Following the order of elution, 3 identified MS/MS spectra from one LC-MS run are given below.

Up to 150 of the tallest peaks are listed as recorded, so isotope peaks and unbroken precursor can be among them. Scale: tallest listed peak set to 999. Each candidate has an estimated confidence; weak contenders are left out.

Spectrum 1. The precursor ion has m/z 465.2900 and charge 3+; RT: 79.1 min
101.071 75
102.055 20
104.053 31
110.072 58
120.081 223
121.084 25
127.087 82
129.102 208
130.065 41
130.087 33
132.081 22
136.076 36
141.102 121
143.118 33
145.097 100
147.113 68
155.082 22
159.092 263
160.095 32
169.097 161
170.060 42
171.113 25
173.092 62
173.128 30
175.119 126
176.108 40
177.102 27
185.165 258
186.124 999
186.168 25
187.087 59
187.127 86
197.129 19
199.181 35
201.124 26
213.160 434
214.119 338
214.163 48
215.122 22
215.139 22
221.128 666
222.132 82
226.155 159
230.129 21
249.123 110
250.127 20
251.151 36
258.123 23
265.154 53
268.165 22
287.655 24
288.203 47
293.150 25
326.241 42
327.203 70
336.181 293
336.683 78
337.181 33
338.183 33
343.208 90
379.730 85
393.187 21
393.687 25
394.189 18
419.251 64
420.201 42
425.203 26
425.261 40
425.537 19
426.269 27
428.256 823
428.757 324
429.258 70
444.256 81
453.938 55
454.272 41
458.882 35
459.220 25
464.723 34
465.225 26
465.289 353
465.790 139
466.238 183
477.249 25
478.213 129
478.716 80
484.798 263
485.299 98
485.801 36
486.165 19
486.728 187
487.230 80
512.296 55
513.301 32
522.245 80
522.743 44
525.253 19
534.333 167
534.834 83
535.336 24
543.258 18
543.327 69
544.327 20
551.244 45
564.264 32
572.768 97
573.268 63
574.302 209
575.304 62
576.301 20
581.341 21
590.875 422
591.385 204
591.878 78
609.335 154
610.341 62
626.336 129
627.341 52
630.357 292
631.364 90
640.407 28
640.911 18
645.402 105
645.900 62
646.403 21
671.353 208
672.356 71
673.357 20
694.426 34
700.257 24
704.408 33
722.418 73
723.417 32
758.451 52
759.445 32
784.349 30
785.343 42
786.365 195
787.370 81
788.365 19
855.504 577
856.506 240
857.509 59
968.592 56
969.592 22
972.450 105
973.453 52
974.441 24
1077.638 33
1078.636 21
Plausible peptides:
1) NVIVIPKSVTPAR (very strong)
Assigned peaks: 141.102 -> int(PA-CO) | 169.097 -> int(PA) | 173.128 -> int(VT-CO) | 175.119 -> y1 | 185.165 -> int(VI-CO) | 186.124 -> a2 | 186.168 -> int(VI-CO) iso1 | 187.127 -> a2 iso1 | 201.124 -> int(VT) | 213.160 -> int(VI) | 214.119 -> b2 | 214.163 -> int(VI) iso1 | 215.122 -> b2 iso1 | 226.155 -> int(PK) | 326.241 -> int(IVI) | 327.203 -> b3 | 343.208 -> y3 | 379.730 -> y7++ | 419.251 -> y8-H2O++ | 426.269 -> int(IPKS) | 428.256 -> y8++ | 428.757 -> y8++ iso1 | 429.258 -> y8++ iso2 | 444.256 -> y4 | 465.289 -> precursor+++ | 484.798 -> y9++ | 485.299 -> y9++ iso1 | 485.801 -> y9++ iso2 | 513.301 -> int(PKSVT) | 534.333 -> y10++ | 534.834 -> y10++ iso1 | 535.336 -> y10++ iso2 | 543.327 -> y5 | 544.327 -> y5 iso1 | 590.875 -> y11++ | 630.357 -> y6 | 631.364 -> y6 iso1 | 640.407 -> y12++ | 640.911 -> y12++ iso1 | 758.451 -> y7 | 855.504 -> y8 | 856.506 -> y8 iso1 | 857.509 -> y8 iso2 | 968.592 -> y9 | 969.592 -> y9 iso1
Another precursor seems to contribute: TFTAWC(cam)NSHLR (3+, m/z 464.89): 249.123 -> b2 | 288.203 -> y2 | 425.261 -> y3 | 512.296 -> y4 | 626.336 -> y5 | 786.365 -> y6 | 972.450 -> y7

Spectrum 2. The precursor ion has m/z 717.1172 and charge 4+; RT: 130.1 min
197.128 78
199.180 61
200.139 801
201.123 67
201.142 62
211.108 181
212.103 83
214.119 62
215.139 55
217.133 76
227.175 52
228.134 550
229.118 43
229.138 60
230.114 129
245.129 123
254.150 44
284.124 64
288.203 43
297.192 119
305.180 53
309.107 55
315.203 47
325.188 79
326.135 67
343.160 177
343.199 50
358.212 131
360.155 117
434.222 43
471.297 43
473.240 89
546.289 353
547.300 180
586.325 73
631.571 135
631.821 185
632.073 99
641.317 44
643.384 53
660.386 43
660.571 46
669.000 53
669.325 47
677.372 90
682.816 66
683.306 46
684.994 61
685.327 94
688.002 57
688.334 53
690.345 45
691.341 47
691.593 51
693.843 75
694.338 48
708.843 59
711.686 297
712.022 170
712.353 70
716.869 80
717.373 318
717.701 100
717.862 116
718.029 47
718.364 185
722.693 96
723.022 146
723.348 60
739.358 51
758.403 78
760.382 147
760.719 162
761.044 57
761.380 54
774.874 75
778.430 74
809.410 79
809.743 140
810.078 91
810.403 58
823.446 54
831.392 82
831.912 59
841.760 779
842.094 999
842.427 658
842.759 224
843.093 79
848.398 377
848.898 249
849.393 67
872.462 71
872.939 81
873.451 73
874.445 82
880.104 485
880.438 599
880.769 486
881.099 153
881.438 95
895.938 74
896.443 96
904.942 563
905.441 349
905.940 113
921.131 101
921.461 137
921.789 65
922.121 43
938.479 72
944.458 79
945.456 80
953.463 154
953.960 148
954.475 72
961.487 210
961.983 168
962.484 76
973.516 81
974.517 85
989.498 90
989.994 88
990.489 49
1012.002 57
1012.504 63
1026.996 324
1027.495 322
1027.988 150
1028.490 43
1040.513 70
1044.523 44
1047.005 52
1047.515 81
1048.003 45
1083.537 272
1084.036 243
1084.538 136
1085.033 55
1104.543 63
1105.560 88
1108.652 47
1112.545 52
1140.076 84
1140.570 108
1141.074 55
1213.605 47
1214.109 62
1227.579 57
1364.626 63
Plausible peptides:
1) NLDPFLLFDEFKGGRPGGFPDHPHR (strong)
Assigned peaks: 199.180 -> int(LL-CO) | 200.139 -> a2 | 201.123 -> int(LD-CO) | 201.142 -> a2 iso1 | 211.108 -> b2-NH3 | 212.103 -> int(PGG) | 217.133 -> int(PF-CO) | 227.175 -> int(LL) | 228.134 -> b2 | 229.118 -> int(LD) | 229.138 -> b2 iso1 | 245.129 -> int(PF) | 326.135 -> b3-NH3 | 343.160 -> b3 | 358.212 -> int(PFL) | 360.155 -> int(DPF) | 471.297 -> int(PFLL) | 473.240 -> int(LDPF) | 546.289 -> y4 | 631.571 -> y22++++ | 631.821 -> y22++++ iso1 | 632.073 -> y22++++ iso2 | 684.994 -> y18+++ | 685.327 -> y13-NH3++ | 693.843 -> y13++ | 694.338 -> y13++ iso1 | 722.693 -> y19+++ | 723.022 -> y19+++ iso1 | 760.382 -> y20+++ | 760.719 -> y20+++ iso1 | 809.410 -> y21+++ | 809.743 -> y21+++ iso1 | 810.078 -> y21+++ iso2 | 841.760 -> y22+++ | 842.094 -> y22+++ iso1 | 842.427 -> y22+++ iso2 | 842.759 -> y22+++ iso3 | 880.104 -> y23+++ | 880.438 -> y23+++ iso1 | 880.769 -> y23+++ iso2 | 881.099 -> y23+++ iso3 | 895.938 -> y16++ | 896.443 -> y16++ iso1 | 953.463 -> y17++ | 953.960 -> y17++ iso1 | 1026.996 -> y18++ | 1027.495 -> y18++ iso1 | 1027.988 -> y18++ iso2 | 1028.490 -> y18++ iso3 | 1083.537 -> y19++ | 1084.036 -> y19++ iso1 | 1084.538 -> y19++ iso2 | 1085.033 -> y19++ iso3 | 1140.076 -> y20++ | 1140.570 -> y20++ iso1 | 1141.074 -> y20++ iso2 | 1213.605 -> y21++ | 1214.109 -> y21++ iso1

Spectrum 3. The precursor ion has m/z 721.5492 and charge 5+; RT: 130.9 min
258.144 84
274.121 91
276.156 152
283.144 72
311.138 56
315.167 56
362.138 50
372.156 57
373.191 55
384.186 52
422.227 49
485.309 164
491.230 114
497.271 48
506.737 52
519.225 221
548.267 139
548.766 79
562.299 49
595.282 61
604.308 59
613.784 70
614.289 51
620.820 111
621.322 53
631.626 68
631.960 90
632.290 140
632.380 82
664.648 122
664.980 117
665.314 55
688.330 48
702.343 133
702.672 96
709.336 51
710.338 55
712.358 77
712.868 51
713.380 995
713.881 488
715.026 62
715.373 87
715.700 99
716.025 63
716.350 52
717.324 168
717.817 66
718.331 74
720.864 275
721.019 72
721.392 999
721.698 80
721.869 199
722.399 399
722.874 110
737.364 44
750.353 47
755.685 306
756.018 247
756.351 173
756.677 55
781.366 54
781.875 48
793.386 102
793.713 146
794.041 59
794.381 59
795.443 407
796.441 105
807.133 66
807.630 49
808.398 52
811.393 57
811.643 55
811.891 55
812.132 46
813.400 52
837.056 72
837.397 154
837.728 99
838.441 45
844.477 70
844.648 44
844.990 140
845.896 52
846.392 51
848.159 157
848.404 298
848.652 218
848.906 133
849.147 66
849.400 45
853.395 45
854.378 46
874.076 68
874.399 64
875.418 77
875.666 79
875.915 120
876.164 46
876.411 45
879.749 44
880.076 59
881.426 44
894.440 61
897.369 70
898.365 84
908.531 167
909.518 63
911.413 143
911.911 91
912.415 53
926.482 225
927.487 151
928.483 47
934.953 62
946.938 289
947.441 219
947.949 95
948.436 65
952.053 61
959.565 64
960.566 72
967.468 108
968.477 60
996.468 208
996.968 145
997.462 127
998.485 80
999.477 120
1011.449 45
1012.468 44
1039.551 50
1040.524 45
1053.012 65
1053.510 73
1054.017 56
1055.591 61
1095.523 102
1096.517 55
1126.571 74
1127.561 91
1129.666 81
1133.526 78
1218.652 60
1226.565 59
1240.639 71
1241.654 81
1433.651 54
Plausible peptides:
1) DVM(ox)QNHLLQMLC(cam)LVAMEKPASTNSDDVRDEK (strong)
Assigned peaks: 258.144 -> y2-H2O | 276.156 -> y2 | 315.167 -> y5-NH3++ | 362.138 -> b3 | 373.191 -> int(LQM) | 548.267 -> b9++ | 548.766 -> b9++ iso1 | 613.784 -> b10++ | 614.289 -> b10++ iso1 | 631.626 -> y17+++ | 631.960 -> y17+++ iso1 | 632.290 -> y17+++ iso2 | 664.648 -> y18+++ | 664.980 -> y18+++ iso1 | 665.314 -> y18+++ iso2 | 702.343 -> y19+++ | 702.672 -> y19+++ iso1 | 717.324 -> y13++ | 750.353 -> b12++ | 755.685 -> y20+++ | 756.018 -> y20+++ iso1 | 756.351 -> y20+++ iso2 | 781.366 -> y14++ | 781.875 -> y14++ iso1 | 793.386 -> y21+++ | 837.056 -> y22+++ | 837.397 -> y15-NH3++ | 845.896 -> y15++ | 846.392 -> y15++ iso1 | 854.378 -> b7 | 879.749 -> y23+++ | 880.076 -> y23+++ iso1 | 911.413 -> y16++ | 911.911 -> y16++ iso1 | 912.415 -> y16++ iso2 | 946.938 -> y17++ | 947.441 -> y17++ iso1 | 947.949 -> y17++ iso2 | 967.468 -> b8 | 968.477 -> b8 iso1 | 996.468 -> y18++ | 996.968 -> y18++ iso1 | 997.462 -> y18++ iso2 | 1053.012 -> y19++ | 1053.510 -> y19++ iso1 | 1054.017 -> y19++ iso2 | 1095.523 -> b9 | 1096.517 -> b9 iso1 | 1226.565 -> b10 | 1433.651 -> y13

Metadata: The sample comes from Homo sapiens. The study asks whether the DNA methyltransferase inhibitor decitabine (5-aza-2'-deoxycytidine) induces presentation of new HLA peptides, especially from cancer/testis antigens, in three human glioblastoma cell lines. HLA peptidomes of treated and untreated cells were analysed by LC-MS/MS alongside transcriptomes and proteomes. Sample details: material: glioblastoma cell line cells. Note that fragmentation was by HCD.